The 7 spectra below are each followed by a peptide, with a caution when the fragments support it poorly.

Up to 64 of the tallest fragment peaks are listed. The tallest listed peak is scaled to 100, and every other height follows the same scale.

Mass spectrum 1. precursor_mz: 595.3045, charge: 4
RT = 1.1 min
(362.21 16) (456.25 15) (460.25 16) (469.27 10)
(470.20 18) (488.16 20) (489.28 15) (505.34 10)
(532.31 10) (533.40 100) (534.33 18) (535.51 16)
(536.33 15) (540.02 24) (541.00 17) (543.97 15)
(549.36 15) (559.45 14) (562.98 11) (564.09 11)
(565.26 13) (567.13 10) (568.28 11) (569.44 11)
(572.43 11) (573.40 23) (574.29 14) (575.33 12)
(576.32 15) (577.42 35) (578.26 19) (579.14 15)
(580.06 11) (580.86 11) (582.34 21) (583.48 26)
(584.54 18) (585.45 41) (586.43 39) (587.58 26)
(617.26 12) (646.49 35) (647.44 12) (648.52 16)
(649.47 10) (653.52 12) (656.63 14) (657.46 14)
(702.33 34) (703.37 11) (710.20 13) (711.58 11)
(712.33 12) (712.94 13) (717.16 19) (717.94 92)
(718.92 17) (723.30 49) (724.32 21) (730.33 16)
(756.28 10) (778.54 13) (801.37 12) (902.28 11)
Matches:
#1 ILNKPMNM(ox)QLLGDAVPHAGGER picked at isotope +1 (0.35)
#2 ILNKPM(ox)NMQLLGDAVPHAGGER picked at isotope +1 (0.25)
#3 ILNKP(ox)MNMQLLGDAVPHAGGER picked at isotope +1 (0.05)
#4 something unlisted (0.35)
The peaks do not settle the modification site.
Peak assignments, taking the likeliest candidate: 533.40 y11(2+), 717.94 y20(3+), 723.30 y7, 646.49 y13(2+), 724.32 y7 M+1, 543.97 b9(2+), 778.54 b14(2+), 469.27 b4

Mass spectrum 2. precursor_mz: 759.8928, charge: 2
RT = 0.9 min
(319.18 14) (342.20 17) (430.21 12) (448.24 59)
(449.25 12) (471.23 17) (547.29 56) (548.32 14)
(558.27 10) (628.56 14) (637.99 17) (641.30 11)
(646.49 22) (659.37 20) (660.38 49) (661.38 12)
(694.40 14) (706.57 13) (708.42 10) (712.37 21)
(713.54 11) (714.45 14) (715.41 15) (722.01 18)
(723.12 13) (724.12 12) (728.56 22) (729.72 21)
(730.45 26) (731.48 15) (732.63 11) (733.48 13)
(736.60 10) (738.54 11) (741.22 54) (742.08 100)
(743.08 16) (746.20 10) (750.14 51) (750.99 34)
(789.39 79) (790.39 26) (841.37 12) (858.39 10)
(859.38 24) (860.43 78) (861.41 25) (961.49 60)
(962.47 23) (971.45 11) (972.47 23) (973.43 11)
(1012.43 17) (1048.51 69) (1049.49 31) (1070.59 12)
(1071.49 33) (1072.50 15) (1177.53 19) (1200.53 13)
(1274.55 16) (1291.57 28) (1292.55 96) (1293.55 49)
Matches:
#1 LIDQ(deam)STAEIVETAK (0.99)
Intensity explained: 64%; Order not shown by the fragments: T12-K14
Peak assignments: 1292.55 y12, 789.39 y7, 860.43 y8, 1048.51 y10, 961.49 y9, 448.24 y4, 547.29 y5, 660.38 y6, 1293.55 y12 M+1, 1071.49 b10, 1049.49 y10 M+1, 730.45 b7, 790.39 y7 M+1, 861.41 y8 M+1, 859.38 b8, 962.47 y9 M+1, 972.47 b9, 712.37 b7-H2O, 659.37 b6, 1177.53 y11, 471.23 b4, 342.20 b3, 1274.55 y12-H2O, 1072.50 b10 M+1, 731.48 b7 M+1, 319.18 y3, 548.32 y5 M+1, 1200.53 b11, 661.38 y6 M+1, 430.21 y4-H2O, 449.25 y4 M+1, 841.37 b8-H2O, 713.54 b7-H2O M+1, 641.30 b6-H2O, 973.43 b9 M+1, 558.27 b5

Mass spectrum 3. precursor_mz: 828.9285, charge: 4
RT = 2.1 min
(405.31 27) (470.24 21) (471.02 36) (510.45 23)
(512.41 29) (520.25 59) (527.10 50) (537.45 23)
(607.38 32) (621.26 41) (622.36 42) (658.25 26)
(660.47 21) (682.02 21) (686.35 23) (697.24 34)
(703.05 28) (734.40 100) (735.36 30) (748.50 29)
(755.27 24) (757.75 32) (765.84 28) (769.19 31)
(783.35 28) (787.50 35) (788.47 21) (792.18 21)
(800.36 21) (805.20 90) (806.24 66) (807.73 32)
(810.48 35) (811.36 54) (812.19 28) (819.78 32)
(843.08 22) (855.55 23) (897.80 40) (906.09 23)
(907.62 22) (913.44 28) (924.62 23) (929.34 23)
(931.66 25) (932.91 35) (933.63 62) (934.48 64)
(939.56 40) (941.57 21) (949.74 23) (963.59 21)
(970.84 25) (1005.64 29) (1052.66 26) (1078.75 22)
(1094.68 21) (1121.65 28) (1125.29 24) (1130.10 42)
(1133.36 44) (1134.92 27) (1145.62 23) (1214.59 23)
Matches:
#1 LQAQASGVALLADEQLQQLEASLQALTDEEK picked at isotope +2 (0.90)
Intensity explained: 30%; Order not shown by the fragments: L1-A5, S6-L10, D13-Q15, L19-S22, L23-A25, E29-K31
Peak assignments: 734.40 y6, 805.20 b16(2+), 520.25 y4, 1133.36 b22(2+), 1130.10 y20(2+), 621.26 y5, 939.56 b10, 932.91 b18(2+), 735.36 y6 M+1, 512.41 b5, 748.50 b15(2+), 405.31 y3, 1052.66 b11, 843.08 y15-H2O(2+), 1094.68 y19(2+)

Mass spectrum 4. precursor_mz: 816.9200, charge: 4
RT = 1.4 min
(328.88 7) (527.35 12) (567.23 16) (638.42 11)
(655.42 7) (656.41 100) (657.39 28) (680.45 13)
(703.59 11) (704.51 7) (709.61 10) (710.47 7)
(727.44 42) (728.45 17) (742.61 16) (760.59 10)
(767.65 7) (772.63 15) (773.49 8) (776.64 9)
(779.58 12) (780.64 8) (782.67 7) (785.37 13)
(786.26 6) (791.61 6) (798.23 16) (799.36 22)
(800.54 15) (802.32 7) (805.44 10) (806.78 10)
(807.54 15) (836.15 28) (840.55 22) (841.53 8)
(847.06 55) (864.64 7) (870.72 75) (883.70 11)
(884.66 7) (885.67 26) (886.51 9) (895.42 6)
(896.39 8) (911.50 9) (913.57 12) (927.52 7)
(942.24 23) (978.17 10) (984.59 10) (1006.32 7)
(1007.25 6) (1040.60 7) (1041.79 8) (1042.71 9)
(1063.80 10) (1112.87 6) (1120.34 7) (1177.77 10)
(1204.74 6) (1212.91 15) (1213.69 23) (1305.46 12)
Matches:
#1 VVNTLGAPIDGKGPVDN(deam)DGFSAVEAIAPGVIDR (0.70)
#2 something unlisted (0.30)
Peak assignments: 656.41 y6, 870.72 y26(3+) or b27(3+), 727.44 y7, 657.39 y6 M+1, 840.55 y8, 728.45 y7 M+1, 527.35 b5, 913.57 y28(3+), 638.42 b7-NH3 or y6-H2O, 1177.77 b24(2+), 1063.80 b22(2+), 984.59 b20(2+), 911.50 y9, 841.53 y8 M+1, 328.88 y6(2+), 1040.60 y10, 655.42 b7, 767.65 b16(2+)

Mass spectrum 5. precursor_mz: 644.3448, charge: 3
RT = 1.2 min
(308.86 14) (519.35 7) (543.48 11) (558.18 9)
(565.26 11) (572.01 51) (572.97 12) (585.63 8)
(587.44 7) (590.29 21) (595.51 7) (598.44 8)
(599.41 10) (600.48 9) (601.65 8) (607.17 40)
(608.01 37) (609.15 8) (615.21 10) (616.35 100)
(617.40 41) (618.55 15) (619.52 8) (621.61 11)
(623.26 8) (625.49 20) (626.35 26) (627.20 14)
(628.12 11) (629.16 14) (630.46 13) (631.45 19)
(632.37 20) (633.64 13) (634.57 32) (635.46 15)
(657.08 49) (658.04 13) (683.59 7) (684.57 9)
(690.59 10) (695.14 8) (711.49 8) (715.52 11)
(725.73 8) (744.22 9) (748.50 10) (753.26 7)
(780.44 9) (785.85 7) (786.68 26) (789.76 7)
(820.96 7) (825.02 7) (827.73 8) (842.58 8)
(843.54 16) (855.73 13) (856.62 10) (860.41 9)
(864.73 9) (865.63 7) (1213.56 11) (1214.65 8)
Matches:
#1 LPGVEEYIALGAVPGGTER picked at isotope +3 (0.90)
Intensity explained: 42%; Order not shown by the fragments: L1-E6, Y7-L10, G15-R19
Peak assignments: 616.35 y6, 572.01 b11(2+), 657.08 b13(2+), 617.40 y6 M+1, 607.17 b12(2+), 786.68 y8, 625.49 b6, 843.54 y9, 308.86 y6(2+), 1213.56 b12, 543.48 b10(2+), 715.52 y7, 599.41 y6-NH3, 1214.65 b12 M+1, 519.35 y5

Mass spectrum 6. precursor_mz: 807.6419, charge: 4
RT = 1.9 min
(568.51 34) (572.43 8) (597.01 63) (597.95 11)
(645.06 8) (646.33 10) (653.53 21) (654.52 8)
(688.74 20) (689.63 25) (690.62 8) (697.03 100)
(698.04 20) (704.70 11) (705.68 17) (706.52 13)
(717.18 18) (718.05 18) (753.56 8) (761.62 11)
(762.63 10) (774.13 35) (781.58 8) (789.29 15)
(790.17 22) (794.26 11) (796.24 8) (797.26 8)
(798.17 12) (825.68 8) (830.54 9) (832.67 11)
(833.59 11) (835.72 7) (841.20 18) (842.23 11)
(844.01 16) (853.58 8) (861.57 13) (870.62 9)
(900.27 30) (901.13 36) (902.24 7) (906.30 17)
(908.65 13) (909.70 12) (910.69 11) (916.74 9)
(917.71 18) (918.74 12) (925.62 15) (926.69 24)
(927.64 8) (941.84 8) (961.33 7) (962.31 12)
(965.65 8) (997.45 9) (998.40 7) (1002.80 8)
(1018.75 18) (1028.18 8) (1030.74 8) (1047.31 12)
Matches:
#1 TAGSSGANPFAC(cam)IAAGIASLW(diox)GPAHGGANEAALK (0.35)
#2 something unlisted (0.65)
Peak assignments: 597.01 y13(2+), 774.13 b17(2+), 568.51 y12(2+), 926.69 y19(2+), 1018.75 b21(2+), 1047.31 b22(2+), 962.31 y20(2+), 646.33 b8, 830.54 y9, 997.45 y21(2+), 961.33 b11

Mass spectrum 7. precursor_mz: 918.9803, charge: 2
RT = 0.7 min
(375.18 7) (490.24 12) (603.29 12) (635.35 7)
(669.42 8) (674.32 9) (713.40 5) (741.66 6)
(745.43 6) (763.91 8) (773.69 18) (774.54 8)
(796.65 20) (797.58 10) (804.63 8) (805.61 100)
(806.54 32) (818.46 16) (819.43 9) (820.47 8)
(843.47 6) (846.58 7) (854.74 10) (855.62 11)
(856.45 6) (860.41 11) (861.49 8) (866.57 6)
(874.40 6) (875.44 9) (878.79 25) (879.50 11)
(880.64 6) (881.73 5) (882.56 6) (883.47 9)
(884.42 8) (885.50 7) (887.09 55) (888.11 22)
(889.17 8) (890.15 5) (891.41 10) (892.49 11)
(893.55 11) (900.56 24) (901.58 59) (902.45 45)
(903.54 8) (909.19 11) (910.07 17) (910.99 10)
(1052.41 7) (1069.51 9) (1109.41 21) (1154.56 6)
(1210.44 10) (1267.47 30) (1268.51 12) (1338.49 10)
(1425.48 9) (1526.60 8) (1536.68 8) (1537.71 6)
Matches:
#1 NIPVGSTVHNVE(me)M(ox)KPGK (0.30)
#2 NIPVGSTVHNVE(me)MKP(ox)GK (0.05)
#3 something unlisted (0.65)
The peaks do not settle the modification site.
Peak assignments, taking the likeliest candidate: 805.61 y15(2+), 796.65 y15-H2O(2+), 910.07 precursor-H2O(2+), 818.46 y7, 819.43 y7 M+1, 1069.51 y9, 669.42 b7, 1536.68 b14, 1052.41 y9-NH3, 635.35 y11(2+), 1537.71 b14 M+1

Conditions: The study profiles the proteome of Salmonella enterica serovar Typhimurium cells infected with the giant phage SPN3US. It compares them with an uninfected culture at 20 minutes post infection. Each sample's gel lane was cut into six slices that were analysed separately. Cells pelleted and boiled in SDS buffer; SDS-PAGE with six gel slices per lane; TCEP reduction, iodoacetamide alkylation, trypsin digestion; label-free HPLC-ESI-MS/MS on an LTQ Orbitrap Velos Pro. Digested with trypsin. Mass spectrometer used: LTQ Orbitrap Velos. Fragment tolerance: 0.5 m/z.